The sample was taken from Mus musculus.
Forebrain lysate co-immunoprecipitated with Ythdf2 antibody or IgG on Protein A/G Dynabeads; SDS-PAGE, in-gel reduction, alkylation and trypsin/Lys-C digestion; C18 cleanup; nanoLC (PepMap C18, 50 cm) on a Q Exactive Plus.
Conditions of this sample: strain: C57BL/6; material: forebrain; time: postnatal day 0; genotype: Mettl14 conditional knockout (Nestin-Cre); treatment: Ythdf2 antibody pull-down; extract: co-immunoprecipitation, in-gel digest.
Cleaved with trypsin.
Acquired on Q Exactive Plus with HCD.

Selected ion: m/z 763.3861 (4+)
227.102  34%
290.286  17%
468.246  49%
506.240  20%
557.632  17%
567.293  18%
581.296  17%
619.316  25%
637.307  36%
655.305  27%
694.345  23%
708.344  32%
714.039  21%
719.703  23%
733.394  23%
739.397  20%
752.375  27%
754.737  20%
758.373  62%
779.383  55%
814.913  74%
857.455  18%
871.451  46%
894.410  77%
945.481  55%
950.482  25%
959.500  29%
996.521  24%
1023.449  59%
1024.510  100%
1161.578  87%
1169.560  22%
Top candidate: unassigned